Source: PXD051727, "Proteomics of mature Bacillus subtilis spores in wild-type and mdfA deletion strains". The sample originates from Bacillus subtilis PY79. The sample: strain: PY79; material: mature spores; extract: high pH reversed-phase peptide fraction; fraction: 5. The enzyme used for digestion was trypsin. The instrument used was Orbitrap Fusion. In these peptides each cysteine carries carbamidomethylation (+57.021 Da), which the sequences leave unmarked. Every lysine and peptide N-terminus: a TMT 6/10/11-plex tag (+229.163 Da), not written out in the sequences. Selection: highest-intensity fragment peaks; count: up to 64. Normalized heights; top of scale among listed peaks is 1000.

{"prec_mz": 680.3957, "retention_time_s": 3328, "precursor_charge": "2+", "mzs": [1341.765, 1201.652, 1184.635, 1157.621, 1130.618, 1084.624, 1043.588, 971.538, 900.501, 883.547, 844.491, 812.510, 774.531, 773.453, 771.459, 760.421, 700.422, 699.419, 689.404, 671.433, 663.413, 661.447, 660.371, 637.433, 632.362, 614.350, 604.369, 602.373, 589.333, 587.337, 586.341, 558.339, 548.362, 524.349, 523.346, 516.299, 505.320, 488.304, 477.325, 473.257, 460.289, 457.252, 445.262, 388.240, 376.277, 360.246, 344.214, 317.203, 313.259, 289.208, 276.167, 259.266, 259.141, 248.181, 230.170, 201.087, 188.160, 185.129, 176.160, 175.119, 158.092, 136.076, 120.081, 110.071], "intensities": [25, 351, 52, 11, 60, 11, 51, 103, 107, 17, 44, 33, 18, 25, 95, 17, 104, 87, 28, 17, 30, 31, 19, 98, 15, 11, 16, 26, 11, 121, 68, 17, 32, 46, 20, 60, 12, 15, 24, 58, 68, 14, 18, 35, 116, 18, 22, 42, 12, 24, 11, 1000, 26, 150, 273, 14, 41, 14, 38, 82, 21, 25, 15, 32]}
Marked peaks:
y1 +R 175.119
y2 +T 276.167
y4 +AI 460.289
y5 +E 589.333
y6 +A 660.371
y7 +L 773.453
y8 +A 844.491
y10 +AQ 1043.588
b1 +S 317.203
b2 +A 388.240
b3 +Q 516.299
b4 +A 587.337
b5 +L 700.422
b6 +A 771.459
b7 +E 900.501
b8 +A 971.538
b9 +I 1084.624
y1-NH3 158.092
y2-NH3 259.141
a1 289.208
a2 360.246
a3 488.304
tag ion 230.170
Proposed peptide: SAQALAEAITR, 99%
Molecular formula: C55[13C]4H103N16[15N]O19 | Theoretical neutral mass: 1358.7721 Da | Share of listed intensity explained: 33% | Source protein: Putative teichuronic acid biosynthesis glycosyltransferase TuaC (tuaC, O32272) | Protein positions: 335-345 | Organism: Bacillus subtilis
Another precursor seems to contribute: NELIIATK, 2+, precursor 680.44. Ions: y1 376.277, b2 473.257, y2 477.325, y3 548.362, b3 586.341, y4 661.447, y5 774.531, b5 812.510, b6 883.547